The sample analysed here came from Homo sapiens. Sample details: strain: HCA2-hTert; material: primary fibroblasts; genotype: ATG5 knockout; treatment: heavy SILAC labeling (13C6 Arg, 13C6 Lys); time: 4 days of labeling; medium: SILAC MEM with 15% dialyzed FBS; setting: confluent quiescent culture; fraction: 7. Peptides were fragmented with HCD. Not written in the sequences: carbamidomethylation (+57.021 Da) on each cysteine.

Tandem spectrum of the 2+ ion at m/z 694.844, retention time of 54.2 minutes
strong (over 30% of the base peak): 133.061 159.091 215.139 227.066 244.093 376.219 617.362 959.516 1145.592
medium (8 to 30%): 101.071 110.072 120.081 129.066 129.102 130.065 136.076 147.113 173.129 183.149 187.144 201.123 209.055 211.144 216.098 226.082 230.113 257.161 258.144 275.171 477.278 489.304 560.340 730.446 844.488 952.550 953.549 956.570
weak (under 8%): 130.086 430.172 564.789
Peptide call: DQWDNLGALTQK
How sure: 0.99
Calculated monoisotopic mass: 1387.6732 Da | Explained intensity: 75% | Cleavages seen: 10 of 11 | Measured neutral mass: 1387.673 Da | Order taken from the database: D1-Q2
Peak labels: b_2 244.093; y_6 617.362; y_10 1145.592; y_9 959.516; imm. W 159.091; y_3 376.219; internal LT 215.139; b_2-NH3 227.066; y_8 844.488; internal LT-CO 187.144; b_2-H2O 226.082; y_4 489.304; y_7 730.446; y_2 275.171; y_1 147.113; a_2 216.098; y_2-NH3 258.144; imm. Q 101.071; y_5 560.340; y_1-H2O 129.102; y_2-H2O 257.161; internal GA 129.066; internal TQ 230.113; b_3 430.172; y_1-NH3 130.086; y_10-NH3^2+ 564.789